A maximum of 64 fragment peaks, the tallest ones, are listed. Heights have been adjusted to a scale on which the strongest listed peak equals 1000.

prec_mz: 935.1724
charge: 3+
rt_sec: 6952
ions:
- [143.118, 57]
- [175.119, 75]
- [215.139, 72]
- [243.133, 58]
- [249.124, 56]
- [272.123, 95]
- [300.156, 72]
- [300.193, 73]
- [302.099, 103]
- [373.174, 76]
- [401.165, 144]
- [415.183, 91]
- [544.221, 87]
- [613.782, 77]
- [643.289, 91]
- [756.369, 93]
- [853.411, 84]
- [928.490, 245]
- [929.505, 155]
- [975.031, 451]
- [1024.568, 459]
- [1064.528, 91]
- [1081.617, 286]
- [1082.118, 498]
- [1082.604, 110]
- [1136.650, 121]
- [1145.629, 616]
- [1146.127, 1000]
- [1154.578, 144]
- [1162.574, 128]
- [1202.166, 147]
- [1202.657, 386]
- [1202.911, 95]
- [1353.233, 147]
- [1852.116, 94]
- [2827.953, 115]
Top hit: VGDEIEIIGIRPTQKTTVTGIEMFR
Confidence: very likely
Modifications: none; Molecular formula: C123H207N33O39S; Matched intensity: 56%; Bonds covered: 8 of 24; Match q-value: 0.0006; Precursor neutral mass: 2802.495 Da
Interpreted peaks: 175.119 [y1+] | 272.123 [b3+] | 300.156 [int(GIE)] | 302.099 [int(GDE)] | 401.165 [b4+] | 415.183 [int(GDEI)] | 643.289 [b6+] | 756.369 [b7+] | 853.411 [y7+] | 929.505 [prec-NH3+++] | 1024.568 [y18++] | 1145.629 [y20++] | 1146.127 [y20++ isotope] | 1154.578 [y10+] | 1202.166 [y21++] | 1202.657 [y21++ isotope]

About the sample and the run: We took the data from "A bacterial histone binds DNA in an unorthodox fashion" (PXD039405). The sample: organism: Bdellovibrio bacteriovorus; material: cells; extract: whole cell extract; method: Q Exactive, HCD, 120 min gradient. Digestion enzyme: trypsin. The technique used to fragment the peptides was HCD.